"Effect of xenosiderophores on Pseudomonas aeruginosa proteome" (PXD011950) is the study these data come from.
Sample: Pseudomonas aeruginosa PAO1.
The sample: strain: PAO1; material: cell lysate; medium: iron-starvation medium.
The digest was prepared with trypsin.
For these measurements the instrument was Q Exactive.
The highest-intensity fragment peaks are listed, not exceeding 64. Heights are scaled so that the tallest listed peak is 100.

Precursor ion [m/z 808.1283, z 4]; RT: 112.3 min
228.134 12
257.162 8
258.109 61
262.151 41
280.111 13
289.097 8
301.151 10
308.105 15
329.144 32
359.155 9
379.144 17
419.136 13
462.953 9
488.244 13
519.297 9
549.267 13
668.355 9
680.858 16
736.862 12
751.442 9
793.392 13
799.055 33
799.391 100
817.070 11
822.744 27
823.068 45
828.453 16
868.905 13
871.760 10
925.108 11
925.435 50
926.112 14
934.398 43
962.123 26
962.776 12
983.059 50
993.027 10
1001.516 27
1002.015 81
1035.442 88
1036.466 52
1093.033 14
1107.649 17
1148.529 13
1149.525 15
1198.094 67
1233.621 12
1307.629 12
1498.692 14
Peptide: GAEAQC[Carbamidomethyl]FAPNIAQHHVVNHLTGEEMPESR
Confidence: fairly confident
Modifications: carbamidomethylation on C6 | Molecular formula: C136H209N43O45S2 | Calculated mass: 3228.4829 Da | Share of listed intensity explained: 53% | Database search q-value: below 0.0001 | Protein: Glyoxalase (PA5245, Q9HTU9) | Residues: 34-62 | Neutral mass: 3228.484 Da
Ion assignments:
262.15 y_2
488.24 y_4
934.40 y_8
1035.44 y_9
1148.53 y_10
1498.69 y_13
799.39 y_14(2+)
1198.09 y_21(2+)
799.06 y_21(3+)
1233.62 y_22(2+)
822.74 y_22(3+)
871.76 y_23(3+)
925.11 y_24(3+)
258.11 b_3
329.14 b_4
301.15 a_4
228.13 internal NI
280.11 internal C[Carbamidomethyl]F-28
289.10 internal QC[Carbamidomethyl]
308.11 internal C[Carbamidomethyl]F
379.14 internal C[Carbamidomethyl]FA
1149.53 y_10 M+1